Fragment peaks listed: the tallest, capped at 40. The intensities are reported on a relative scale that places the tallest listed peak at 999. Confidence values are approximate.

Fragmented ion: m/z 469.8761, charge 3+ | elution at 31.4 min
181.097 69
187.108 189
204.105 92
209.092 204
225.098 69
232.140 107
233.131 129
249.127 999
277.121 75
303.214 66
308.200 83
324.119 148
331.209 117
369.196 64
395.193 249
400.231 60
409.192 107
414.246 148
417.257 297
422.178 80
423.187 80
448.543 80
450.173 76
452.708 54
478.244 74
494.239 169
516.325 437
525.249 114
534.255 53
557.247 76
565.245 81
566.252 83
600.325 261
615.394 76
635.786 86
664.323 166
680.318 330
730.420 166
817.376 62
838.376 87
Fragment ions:
y2 +GR 232.140
y3 +V 331.209
y4 +M[Dioxidation] 494.239
y5 +W 680.318
y6 +H 817.376
y6^2+ 409.192
y7^2+ +S 452.708
y9-H2O^2+ 565.245
a2 233.131
precursor-CH4SO^3+ 448.543
Call: M[Oxidation]LENSHWM[Dioxidation]VGR
Posterior probability: 90%
Modifications: oxidation on M1 and dioxidation on M8
Monoisotopic mass: 1406.6071 Da
Mass error: -0.4 ppm
Bonds covered: 6 of 10
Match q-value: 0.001
From protein: Uncharacterized protein (CT1804, Q8KBI3)
Residues: 128-138
Measured neutral mass: 1406.606 Da

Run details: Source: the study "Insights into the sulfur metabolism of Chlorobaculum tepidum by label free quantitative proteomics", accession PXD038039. Sample source (organism): Chlorobaculum tepidum TLS. The sample: material: extracellular sulfur globules; time: 20 hours post incubation. The sample was digested using trypsin. The peptide ions were fragmented by HCD.